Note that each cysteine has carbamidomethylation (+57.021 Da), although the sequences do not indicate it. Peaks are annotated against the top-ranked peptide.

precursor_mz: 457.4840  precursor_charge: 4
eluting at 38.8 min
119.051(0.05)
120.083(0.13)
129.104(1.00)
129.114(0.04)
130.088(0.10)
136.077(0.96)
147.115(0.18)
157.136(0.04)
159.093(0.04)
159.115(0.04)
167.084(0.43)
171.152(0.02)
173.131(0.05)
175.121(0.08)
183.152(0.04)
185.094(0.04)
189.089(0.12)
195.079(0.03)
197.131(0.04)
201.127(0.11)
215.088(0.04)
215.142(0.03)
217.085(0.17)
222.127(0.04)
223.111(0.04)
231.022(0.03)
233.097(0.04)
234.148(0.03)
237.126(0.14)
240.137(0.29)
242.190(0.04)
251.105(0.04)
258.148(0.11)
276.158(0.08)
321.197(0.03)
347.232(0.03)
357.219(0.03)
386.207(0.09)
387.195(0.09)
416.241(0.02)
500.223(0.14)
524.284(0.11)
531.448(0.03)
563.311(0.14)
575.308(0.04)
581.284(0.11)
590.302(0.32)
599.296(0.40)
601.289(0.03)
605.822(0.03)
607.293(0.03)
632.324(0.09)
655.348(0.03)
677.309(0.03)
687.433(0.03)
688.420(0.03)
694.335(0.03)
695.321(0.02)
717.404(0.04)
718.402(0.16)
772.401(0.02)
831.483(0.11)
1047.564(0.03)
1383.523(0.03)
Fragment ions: 147.115 [y(1)], 276.158 [y(2)], 590.302 [y(4)], 718.402 [y(5)], 240.137 [y(5)(3+)], 831.483 [y(6)], 416.241 [y(6)(2+)], 1047.564 [y(8)], 524.284 [y(8)(2+)], 605.822 [y(9)(2+)], 655.348 [y(10)(2+)], 129.104 [y(1)-H2O], 130.088 [y(1)-NH3], 258.148 [y(2)-H2O], 386.207 [y(3)-H2O], 387.195 [y(3)-NH3], 500.223 [b(4)-H2O], 251.105 [b(4)-NH3(2+)], 599.296 [b(5)-H2O], 233.097 [a(2)], 189.089 [int(SE-CO)], 217.085 [int(SE)], 242.190 [int(LK)], 357.219 [int(EKV)], 136.077 [Y immonium], 159.093 [W immonium]
First choice: EMEKVYSELKWQEK [almost certain]
Modifications: none; Theoretical neutral mass: 1825.8920 Da; Explained intensity: 68%; Bond coverage: 8 of 13; Source protein: Tektin-2 (TEKT2, Q9UIF3); Neutral mass: 1825.907 Da

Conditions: Material from Homo sapiens was analysed. The proteins underwent trypsin digestion. Precursor fragmentation: HCD.